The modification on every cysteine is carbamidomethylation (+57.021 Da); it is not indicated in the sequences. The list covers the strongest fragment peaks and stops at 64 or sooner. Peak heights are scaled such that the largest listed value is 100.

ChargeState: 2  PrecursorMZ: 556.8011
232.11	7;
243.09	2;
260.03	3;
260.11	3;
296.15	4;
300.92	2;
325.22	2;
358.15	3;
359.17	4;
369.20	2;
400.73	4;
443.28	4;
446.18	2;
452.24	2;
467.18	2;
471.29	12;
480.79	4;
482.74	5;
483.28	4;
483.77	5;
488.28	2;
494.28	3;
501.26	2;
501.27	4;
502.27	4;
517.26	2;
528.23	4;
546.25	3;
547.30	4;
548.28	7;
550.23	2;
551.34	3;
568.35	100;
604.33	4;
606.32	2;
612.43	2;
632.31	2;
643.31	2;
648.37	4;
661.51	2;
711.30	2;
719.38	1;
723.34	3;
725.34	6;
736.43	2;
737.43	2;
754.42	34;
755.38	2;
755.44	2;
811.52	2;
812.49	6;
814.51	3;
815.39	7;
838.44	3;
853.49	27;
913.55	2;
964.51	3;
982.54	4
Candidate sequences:
1. MQVWPPINK | very strong
Mods: none
Calculated mass: 1111.5848 Da
Precursor error: +2.5 ppm
Share of listed intensity explained: 59%
Observed mass: 1111.588 Da
Order not shown by the fragments: M1-Q2, P6-K9
Peak labels:
a2	232.11
b2	260.11
b3	359.17
y4	471.29
WPPI internal	494.28
b4-NH3	528.23
prec-NH3 2+	548.28
y5	568.35
y6	754.42
y7	853.49

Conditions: Sample origin: Nicotiana benthamiana. Protein cleavage by trypsin.